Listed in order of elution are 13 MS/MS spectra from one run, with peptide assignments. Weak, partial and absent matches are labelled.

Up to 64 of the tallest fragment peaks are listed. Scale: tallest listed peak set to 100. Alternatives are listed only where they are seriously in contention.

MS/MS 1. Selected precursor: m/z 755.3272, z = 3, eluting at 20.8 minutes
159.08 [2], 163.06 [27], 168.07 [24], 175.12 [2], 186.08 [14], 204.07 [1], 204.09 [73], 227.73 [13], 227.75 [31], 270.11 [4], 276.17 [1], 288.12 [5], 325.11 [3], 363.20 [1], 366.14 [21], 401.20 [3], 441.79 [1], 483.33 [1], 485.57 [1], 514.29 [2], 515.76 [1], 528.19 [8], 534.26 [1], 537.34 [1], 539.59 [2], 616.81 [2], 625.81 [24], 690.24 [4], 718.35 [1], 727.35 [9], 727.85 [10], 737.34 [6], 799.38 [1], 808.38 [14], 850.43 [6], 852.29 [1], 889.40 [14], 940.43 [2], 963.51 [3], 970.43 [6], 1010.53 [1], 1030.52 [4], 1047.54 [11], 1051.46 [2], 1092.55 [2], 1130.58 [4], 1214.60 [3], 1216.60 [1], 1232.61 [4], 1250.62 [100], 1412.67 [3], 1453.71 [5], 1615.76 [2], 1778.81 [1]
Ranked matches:
- GTEILGN(HexNAc2Hex5)STR (confidence 0.90)
Mods: an N-glycan of composition HexNAc2Hex5 on N7 | Matched intensity: 73% | Bond coverage: 7 of 9 | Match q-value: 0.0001 | Neutral mass: 2262.960 Da
Identified fragments: 1250.62: Y1, 204.09: HexNAc oxonium, 168.07: HexNAc-2H2O oxonium, 625.81: Y1++, 366.14: HexHexNAc oxonium, 186.08: HexNAc-H2O oxonium, 808.38: Y3++, 889.40: Y4++, 1047.54: Y0, 727.85: Y2++ 13C, 727.35: Y2++, 528.19: Hex2HexNAc oxonium, 970.43: Y5++, 288.12: b3, 1453.71: Y2, 270.11: b3-H2O, 401.20: b4, 175.12: y1, 514.29: b5, 159.08: b2, 1615.76: Y3, 276.17: y2, 534.26: y5, 363.20: y3

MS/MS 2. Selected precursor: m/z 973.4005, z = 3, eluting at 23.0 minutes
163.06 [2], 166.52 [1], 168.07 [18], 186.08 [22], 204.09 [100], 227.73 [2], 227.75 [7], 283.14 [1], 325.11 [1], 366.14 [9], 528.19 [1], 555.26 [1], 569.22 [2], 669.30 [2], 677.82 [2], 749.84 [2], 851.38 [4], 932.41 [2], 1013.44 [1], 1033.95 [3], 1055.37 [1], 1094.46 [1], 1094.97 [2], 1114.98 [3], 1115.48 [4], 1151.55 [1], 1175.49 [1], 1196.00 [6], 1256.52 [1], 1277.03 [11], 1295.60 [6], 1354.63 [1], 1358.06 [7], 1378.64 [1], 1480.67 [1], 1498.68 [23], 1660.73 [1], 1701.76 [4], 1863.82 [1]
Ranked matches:
- GSPGQTVN(HexNAc4Hex5)FTC(cam)K (confidence 0.90)
Mods: an N-glycan of composition HexNAc4Hex5 on N8 and carbamidomethylation on C11 | Matched intensity: 77% | Bond coverage: 3 of 11 | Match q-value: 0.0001 | Neutral mass: 2917.180 Da
Identified fragments: 204.09: HexNAc oxonium, 1498.68: Y1, 186.08: HexNAc-H2O oxonium, 168.07: HexNAc-2H2O oxonium, 366.14: HexHexNAc oxonium, 1295.60: Y0, 1701.76: Y2, 851.38: Y2++, 749.84: Y1++, 932.41: Y3++, 669.30: y5, 1094.97: Y5++ 13C, 1151.55: y10, 528.19: Hex2HexNAc oxonium, 283.14: internal PGQ, 1013.44: Y4++, 1863.82: Y3, 555.26: y4, 1094.46: Y5++

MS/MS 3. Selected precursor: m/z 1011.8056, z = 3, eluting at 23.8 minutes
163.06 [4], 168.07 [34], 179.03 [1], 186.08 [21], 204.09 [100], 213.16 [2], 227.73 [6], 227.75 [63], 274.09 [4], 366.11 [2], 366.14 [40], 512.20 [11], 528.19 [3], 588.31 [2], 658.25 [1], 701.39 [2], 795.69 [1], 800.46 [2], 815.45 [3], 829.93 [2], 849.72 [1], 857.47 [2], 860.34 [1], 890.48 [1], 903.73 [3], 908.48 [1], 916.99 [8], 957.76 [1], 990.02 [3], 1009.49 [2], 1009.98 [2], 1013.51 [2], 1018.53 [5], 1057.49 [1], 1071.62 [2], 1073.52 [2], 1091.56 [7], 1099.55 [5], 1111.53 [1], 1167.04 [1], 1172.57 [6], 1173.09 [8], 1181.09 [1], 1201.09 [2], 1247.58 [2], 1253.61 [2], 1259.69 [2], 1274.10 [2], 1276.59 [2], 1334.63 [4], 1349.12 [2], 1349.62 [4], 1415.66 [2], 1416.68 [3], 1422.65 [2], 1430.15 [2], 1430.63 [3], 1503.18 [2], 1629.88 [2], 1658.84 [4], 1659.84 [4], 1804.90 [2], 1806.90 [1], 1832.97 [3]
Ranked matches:
- GKANSTGTLVITNPTR carrying about 1404 Da of N-glycan of unsettled composition (confidence 0.90)
Neutral mass: 3032.395 Da
Identified fragments: 204.09: HexNAc oxonium, 366.14: HexHexNAc oxonium, 168.07: HexNAc-2H2O oxonium, 186.08: HexNAc-H2O oxonium, 512.20: HexHexNAcFuc oxonium, 916.99: Y1++, 1091.56: Y2+Fuc++, 1018.53: Y2++, 1099.55: Y3++, 815.45: Y0++, 1832.97: Y1, 990.02: Y1+Fuc++, 528.19: Hex2HexNAc oxonium, 1259.69: y12, 701.39: y6, 588.31: y5, 1071.62: y10, 1629.88: Y0, 213.16: internal LV, 800.46: y7

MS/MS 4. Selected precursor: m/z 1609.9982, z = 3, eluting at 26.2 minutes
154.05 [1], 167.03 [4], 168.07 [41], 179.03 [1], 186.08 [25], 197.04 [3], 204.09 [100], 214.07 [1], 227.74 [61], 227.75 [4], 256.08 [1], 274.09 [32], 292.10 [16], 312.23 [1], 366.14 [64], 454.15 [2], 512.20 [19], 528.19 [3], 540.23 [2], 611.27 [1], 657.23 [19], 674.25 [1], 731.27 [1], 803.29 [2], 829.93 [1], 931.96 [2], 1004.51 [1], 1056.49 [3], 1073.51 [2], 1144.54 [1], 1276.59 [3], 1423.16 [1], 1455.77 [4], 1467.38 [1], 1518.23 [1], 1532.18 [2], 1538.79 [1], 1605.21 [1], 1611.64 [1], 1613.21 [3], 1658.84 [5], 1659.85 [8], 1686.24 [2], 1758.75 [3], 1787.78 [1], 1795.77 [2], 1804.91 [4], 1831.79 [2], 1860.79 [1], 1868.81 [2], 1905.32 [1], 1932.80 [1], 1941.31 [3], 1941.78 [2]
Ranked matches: unassigned
Neutral mass: 4826.973 Da

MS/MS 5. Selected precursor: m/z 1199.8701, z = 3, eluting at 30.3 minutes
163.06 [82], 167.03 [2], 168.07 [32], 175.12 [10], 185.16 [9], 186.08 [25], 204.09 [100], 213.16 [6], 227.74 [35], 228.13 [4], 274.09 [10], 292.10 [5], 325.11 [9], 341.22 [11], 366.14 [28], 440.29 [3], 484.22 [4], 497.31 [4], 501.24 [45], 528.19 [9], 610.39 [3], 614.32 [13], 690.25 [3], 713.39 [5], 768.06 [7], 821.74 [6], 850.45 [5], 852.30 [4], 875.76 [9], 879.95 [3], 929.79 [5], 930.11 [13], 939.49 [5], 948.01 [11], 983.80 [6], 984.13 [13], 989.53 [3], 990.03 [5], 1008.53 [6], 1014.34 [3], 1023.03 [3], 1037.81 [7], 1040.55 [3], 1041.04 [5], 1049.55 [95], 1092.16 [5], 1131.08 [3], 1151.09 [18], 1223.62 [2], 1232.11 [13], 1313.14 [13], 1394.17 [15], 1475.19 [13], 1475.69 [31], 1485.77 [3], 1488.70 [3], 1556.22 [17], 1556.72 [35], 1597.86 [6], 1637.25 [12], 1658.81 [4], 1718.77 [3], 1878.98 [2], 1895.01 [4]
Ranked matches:
- LVQVGIYNGTHVIPNDR plus an N-glycan near 1703 Da; its composition is open (confidence 0.90)
Neutral mass: 3596.588 Da
Identified fragments: 204.09: HexNAc oxonium, 1049.55: Y1++, 501.24: y4, 168.07: HexNAc-2H2O oxonium, 366.14: HexHexNAc oxonium, 186.08: HexNAc-H2O oxonium, 1151.09: Y2++, 1394.17: Y5++, 614.32: y5, 1313.14: Y4++, 1232.11: Y3++, 930.11: Y5+++ 13C, 341.22: b3, 948.01: Y0++, 175.12: y1, 185.16: a2, 875.76: Y4+++, 528.19: Hex2HexNAc oxonium, 1008.53: y9, 213.16: b2, 821.74: Y3+++, 850.45: y7, 929.79: Y5+++, 713.39: y6, 228.13: internal VQ, 1895.01: Y0, 497.31: b5, 484.22: y4-NH3, 440.29: b4, 610.39: b6

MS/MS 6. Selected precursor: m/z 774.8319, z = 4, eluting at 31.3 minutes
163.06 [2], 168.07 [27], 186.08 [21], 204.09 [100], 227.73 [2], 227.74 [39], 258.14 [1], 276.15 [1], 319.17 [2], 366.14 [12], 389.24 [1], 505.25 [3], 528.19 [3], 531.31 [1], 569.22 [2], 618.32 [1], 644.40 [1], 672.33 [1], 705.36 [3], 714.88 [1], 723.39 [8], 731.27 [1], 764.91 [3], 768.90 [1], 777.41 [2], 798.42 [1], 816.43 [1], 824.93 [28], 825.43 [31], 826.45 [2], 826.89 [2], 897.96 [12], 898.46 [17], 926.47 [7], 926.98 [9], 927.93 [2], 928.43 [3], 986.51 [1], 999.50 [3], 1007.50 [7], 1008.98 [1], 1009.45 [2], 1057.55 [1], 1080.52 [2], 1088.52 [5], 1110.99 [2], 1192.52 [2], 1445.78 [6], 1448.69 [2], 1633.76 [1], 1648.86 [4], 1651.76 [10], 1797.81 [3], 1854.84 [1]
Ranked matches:
- ETWNN(HexNAc5Hex3Fuc1)VTVWGSR (confidence 0.90)
Mods: an N-glycan of composition HexNAc5Hex3Fuc1 on N5 | Matched intensity: 47% | Bond coverage: 3 of 11 | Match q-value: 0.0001 | Neutral mass: 3095.298 Da
Identified fragments: 204.09: HexNAc oxonium, 168.07: HexNAc-2H2O oxonium, 186.08: HexNAc-H2O oxonium, 366.14: HexHexNAc oxonium, 1651.76: Y1, 505.25: y4, 528.19: Hex2HexNAc oxonium, 1797.81: Y1+Fuc, 928.43: Y2++ 13C, 705.36: y6, 1448.69: Y0, 319.17: y3, 927.93: Y2++, 1854.84: Y2

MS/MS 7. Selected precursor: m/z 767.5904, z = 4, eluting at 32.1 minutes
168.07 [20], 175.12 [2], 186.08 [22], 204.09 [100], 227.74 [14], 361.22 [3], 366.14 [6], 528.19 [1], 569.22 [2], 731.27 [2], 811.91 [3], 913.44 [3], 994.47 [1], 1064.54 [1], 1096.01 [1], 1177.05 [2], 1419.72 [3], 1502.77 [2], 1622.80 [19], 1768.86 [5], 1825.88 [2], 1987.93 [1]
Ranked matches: not identified
Neutral mass: 3066.332 Da

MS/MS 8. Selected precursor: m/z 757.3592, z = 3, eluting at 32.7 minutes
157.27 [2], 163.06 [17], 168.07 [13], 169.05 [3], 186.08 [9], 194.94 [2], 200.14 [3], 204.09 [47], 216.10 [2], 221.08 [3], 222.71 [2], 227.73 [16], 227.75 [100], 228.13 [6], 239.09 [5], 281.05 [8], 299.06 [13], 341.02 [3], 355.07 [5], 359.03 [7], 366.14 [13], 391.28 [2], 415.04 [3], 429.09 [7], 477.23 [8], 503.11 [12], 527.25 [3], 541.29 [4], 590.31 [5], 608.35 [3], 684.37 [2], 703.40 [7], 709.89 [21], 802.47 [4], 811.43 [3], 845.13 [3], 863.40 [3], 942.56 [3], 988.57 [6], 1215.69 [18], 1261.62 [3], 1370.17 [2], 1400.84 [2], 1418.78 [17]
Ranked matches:
- N(HexNAc2Hex4)LSVVILGASDK (confidence 0.90)
Mods: an N-glycan of composition HexNAc2Hex4 on N1 | Matched intensity: 45% | Bond coverage: 5 of 11 | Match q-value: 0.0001 | Neutral mass: 2269.056 Da
Identified fragments: 204.09: HexNAc oxonium, 709.89: Y1++, 1215.69: Y0, 1418.78: Y1, 366.14: HexHexNAc oxonium, 168.07: HexNAc-2H2O oxonium, 186.08: HexNAc-H2O oxonium, 477.23: y5, 703.40: y7, 988.57: y10, 228.13: b2, 590.31: y6, 802.47: y8, 541.29: Y2+++, 811.43: Y2++, 608.35: Y0++, 200.14: a2, 216.10: internal GAS

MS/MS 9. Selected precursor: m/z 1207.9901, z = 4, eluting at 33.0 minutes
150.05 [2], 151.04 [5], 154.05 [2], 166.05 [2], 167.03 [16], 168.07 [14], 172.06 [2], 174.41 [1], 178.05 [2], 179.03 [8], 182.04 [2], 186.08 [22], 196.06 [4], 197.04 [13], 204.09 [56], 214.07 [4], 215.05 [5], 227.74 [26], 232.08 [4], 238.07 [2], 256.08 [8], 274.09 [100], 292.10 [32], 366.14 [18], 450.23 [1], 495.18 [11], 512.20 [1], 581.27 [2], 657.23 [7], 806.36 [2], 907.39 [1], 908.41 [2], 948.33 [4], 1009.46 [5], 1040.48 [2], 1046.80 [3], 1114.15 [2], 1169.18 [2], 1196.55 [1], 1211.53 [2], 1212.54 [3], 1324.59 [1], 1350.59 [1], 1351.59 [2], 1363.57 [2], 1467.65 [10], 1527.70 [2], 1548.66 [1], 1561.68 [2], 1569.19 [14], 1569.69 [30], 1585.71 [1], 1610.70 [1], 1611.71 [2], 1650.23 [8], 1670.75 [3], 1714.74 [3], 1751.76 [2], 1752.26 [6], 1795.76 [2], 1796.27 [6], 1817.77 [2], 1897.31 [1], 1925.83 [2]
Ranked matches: unknown
Neutral mass: 4827.931 Da

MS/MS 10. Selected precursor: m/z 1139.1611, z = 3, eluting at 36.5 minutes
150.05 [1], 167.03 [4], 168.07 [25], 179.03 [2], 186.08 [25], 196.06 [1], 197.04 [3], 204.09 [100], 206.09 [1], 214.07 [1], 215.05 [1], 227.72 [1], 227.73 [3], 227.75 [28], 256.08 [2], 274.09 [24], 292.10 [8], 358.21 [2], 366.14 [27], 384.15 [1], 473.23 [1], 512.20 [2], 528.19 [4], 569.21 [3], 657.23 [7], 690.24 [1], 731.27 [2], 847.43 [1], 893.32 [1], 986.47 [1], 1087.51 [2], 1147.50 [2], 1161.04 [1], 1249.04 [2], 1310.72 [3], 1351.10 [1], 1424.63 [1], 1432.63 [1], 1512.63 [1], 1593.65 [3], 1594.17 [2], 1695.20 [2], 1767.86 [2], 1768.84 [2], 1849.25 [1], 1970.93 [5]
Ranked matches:
- NSTFGSVEVFNLDPNK with an N-glycan of about 1648 Da, composition not settled (confidence 0.90)
Neutral mass: 3414.461 Da
Identified fragments: 204.09: HexNAc oxonium, 366.14: HexHexNAc oxonium, 168.07: HexNAc-2H2O oxonium, 186.08: HexNAc-H2O oxonium, 1970.93: Y1, 528.19: Hex2HexNAc oxonium, 1767.86: Y0, 512.20: HexHexNAcFuc oxonium, 358.21: y3, 1087.51: Y2++, 473.23: y4, 847.43: y7

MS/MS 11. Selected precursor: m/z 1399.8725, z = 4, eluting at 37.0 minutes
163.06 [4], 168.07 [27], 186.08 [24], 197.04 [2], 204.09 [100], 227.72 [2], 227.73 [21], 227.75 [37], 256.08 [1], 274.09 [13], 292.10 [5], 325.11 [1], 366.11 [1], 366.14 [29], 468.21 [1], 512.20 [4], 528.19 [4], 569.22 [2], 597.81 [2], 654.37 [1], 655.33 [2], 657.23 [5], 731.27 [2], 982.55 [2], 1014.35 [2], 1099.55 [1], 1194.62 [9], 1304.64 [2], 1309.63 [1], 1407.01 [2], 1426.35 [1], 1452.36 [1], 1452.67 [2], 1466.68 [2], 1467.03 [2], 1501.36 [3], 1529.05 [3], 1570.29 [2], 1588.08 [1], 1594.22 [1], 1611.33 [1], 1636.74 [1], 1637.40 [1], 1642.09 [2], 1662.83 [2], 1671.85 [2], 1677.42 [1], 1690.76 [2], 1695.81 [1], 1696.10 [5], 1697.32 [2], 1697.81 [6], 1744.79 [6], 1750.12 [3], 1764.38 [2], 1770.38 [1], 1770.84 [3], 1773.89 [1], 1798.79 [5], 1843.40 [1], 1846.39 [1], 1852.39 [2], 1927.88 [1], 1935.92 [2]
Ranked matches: no reliable match
Neutral mass: 5595.461 Da

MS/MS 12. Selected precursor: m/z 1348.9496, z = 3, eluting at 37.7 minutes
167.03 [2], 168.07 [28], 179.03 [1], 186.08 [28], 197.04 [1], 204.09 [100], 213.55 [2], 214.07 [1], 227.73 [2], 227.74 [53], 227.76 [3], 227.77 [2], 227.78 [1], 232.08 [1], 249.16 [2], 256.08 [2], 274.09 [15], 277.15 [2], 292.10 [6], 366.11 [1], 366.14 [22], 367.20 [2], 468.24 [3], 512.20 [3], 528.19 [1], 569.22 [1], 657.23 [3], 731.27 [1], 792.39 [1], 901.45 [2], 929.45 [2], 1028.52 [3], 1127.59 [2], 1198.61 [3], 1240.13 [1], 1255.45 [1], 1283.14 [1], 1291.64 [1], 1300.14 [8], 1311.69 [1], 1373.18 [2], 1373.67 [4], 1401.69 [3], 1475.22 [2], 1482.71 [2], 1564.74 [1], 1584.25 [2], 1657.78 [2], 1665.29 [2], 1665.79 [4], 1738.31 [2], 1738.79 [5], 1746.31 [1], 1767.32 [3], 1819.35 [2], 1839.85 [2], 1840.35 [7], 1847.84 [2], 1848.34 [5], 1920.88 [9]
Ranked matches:
- YIITWDHVVALSNESTVTGYK carrying about 1648 Da of N-glycan of unsettled composition, taking the precursor as the M+1 isotope peak (confidence 0.90)
Neutral mass: 4043.827 Da
Identified fragments: 204.09: HexNAc oxonium, 168.07: HexNAc-2H2O oxonium, 186.08: HexNAc-H2O oxonium, 366.14: HexHexNAc oxonium, 1300.14: Y1++, 1373.67: Y1+Fuc++ 13C, 1401.69: Y2++, 468.24: y4, 1028.52: b8, 1198.61: b10, 512.20: HexHexNAcFuc oxonium, 1373.18: Y1+Fuc++, 901.45: a7, 249.16: a2, 367.20: y3, 1127.59: b9, 277.15: b2, 1482.71: Y3++, 929.45: b7, 528.19: Hex2HexNAc oxonium, 792.39: b6, 1311.69: b11

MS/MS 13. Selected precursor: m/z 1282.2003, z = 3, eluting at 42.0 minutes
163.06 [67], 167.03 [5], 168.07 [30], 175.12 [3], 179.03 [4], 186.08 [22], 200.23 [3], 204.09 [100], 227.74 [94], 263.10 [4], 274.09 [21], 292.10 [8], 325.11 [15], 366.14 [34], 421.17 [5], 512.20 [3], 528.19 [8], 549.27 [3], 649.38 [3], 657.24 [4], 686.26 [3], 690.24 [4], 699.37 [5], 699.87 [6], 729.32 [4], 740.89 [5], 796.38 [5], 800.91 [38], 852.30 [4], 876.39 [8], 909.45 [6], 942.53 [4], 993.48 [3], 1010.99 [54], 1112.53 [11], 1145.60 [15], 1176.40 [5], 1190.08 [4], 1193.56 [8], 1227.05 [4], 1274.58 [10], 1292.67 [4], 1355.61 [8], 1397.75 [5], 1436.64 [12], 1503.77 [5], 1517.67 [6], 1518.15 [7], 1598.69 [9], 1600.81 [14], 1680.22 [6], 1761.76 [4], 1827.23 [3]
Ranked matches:
- SAFDPPNFPIC(cam)LLGNR, glycosylated (about 2027 Da of glycan, composition uncertain) (confidence 0.90)
Neutral mass: 3843.579 Da
Identified fragments: 204.09: HexNAc oxonium, 1010.99: Y1++, 366.14: HexHexNAc oxonium, 168.07: HexNAc-2H2O oxonium, 186.08: HexNAc-H2O oxonium, 1112.53: Y2++, 1274.58: Y4++, 1193.56: Y3++, 876.39: b8, 1355.61: Y5++, 528.19: Hex2HexNAc oxonium, 699.87: y12++ 13C, 909.45: Y0++, 1397.75: y12, 699.37: y12++, 421.17: b4, 263.10: internal FD, 942.53: y8, 729.32: b7, 175.12: y1

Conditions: Protease for the digest: trypsin. How were the ions fragmented? By HCD.